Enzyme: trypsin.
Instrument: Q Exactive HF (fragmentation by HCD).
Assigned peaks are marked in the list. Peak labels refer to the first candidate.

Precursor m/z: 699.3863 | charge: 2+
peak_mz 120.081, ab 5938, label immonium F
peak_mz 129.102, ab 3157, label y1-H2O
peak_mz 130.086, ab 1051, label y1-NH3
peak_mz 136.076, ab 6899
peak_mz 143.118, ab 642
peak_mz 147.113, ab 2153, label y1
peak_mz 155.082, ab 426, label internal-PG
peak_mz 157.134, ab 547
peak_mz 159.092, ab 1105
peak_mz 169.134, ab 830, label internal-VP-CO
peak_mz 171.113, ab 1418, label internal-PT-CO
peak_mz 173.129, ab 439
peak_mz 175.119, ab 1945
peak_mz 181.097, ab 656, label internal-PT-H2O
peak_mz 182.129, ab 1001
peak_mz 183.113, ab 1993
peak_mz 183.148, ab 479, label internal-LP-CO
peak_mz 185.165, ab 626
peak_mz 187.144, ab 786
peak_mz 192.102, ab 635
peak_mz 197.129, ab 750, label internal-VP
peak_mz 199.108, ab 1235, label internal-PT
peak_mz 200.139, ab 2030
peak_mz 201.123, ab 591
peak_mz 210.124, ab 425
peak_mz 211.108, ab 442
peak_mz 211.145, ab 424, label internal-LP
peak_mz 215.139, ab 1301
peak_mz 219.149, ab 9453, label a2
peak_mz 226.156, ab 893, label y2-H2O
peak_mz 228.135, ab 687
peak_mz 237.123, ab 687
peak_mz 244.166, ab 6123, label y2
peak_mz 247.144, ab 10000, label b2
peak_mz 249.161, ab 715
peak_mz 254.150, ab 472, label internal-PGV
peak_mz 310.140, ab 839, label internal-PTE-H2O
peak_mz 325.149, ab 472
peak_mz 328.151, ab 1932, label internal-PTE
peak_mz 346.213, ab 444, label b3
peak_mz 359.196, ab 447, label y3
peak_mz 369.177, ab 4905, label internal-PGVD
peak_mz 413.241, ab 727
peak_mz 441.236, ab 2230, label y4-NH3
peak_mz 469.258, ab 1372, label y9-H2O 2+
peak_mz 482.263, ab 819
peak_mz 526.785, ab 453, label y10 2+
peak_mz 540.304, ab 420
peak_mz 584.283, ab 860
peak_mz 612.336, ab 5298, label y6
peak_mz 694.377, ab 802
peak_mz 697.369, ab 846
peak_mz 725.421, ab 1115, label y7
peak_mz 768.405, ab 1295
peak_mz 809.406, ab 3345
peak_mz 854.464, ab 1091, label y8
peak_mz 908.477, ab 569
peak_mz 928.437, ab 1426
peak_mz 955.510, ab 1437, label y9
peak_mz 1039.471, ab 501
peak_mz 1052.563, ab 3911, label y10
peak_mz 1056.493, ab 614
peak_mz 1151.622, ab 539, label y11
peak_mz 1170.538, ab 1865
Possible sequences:
  FVVPTELPGVDPK (prob. 0.99)
PTMs: none
Chemical formula: C66H104N14O19
Mass error: -1.6 ppm
Bond coverage: 9 of 12
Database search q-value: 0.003
Precursor neutral mass: 1396.758 Da
Order not shown by the fragments: F1-V2, P8-V10